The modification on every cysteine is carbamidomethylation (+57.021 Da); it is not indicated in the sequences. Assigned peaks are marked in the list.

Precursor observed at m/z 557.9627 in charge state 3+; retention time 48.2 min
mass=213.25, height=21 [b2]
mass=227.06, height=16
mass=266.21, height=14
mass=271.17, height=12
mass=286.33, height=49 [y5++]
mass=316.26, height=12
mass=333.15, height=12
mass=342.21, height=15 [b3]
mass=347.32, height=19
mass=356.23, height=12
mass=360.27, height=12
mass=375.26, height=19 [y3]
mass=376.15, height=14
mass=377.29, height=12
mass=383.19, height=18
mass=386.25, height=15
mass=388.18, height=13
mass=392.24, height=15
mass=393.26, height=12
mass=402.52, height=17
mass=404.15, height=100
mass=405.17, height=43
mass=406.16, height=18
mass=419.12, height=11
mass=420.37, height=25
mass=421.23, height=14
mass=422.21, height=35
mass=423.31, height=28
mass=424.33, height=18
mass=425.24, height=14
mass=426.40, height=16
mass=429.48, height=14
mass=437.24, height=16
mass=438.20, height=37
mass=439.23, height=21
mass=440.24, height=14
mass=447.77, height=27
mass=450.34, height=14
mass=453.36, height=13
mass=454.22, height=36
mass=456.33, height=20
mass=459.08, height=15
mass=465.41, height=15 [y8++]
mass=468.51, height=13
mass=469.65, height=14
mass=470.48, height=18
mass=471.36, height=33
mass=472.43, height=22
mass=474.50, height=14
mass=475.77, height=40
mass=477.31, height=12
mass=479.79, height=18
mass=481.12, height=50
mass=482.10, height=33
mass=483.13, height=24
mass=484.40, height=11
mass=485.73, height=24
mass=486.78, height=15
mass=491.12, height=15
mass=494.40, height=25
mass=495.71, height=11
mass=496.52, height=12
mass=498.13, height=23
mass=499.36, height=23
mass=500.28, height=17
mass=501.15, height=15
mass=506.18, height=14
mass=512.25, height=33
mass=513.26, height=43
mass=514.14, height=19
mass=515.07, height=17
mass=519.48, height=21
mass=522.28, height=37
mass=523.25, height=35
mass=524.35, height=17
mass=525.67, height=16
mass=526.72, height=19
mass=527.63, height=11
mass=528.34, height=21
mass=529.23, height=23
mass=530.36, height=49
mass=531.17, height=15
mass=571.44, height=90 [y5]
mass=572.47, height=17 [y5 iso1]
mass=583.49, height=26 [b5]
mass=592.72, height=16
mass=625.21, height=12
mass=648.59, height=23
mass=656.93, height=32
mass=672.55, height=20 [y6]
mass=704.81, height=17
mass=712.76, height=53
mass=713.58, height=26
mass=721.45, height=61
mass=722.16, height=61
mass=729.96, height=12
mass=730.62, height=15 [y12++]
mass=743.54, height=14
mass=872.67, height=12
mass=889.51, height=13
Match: VLEQLCEQTPVLSR [firm]
PTMs: only the fixed ones
Theoretical neutral mass: 1670.8662 Da
From protein: Large ribosomal subunit protein uL5 (C3747_124g69, A0A2V2V804)
Protein's organism: Trypanosoma cruzi
Residues whose order the peaks leave open: V1-L2, Q4-L5, E7-Q8, P10-V11, L12-R14

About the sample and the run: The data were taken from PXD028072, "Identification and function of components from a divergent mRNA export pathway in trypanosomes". The sample was taken from Trypanosoma cruzi Dm28c. Sample details: strain: Dm28c; genotype: wild type. Proteolysis: trypsin. The measurements were made on LTQ Orbitrap XL ETD. Fragment m/z values are accurate only to about 0.5.